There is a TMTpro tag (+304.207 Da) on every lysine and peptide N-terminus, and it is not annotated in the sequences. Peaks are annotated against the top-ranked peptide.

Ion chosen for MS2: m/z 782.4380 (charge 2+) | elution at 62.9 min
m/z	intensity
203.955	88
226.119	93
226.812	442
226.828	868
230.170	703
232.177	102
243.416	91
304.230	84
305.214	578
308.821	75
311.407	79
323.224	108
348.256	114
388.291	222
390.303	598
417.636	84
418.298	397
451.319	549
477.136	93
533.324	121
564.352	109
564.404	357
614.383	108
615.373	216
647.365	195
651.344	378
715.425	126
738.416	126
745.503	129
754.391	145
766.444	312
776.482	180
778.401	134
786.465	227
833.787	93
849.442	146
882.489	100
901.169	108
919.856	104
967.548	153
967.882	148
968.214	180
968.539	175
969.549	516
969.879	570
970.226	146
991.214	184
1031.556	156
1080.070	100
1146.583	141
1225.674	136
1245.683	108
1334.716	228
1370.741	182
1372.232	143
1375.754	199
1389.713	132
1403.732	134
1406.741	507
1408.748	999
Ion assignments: {"y2": 614.38, "y3": 715.43, "y4": 786.47, "y6": 1031.56, "y7": 1146.58, "b1": 418.30, "b2": 533.32, "b3": 647.37, "b4": 778.40, "b5": 849.44, "a1": 390.30, "whole tag": 305.21}
Candidate peptides:
* LDNMATKY - 0.98
Modifications: only the fixed ones; Error: -0.6 ppm; Explained intensity: 21%; Backbone bonds with an ion: 6 of 7; Precursor neutral mass: 1562.861 Da; Peptide ends: one end was not made by the enzyme; Stretches of unproven order: K7-Y8

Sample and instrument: Protein cleavage by trypsin. Mass spectrometer: Orbitrap Fusion Lumos.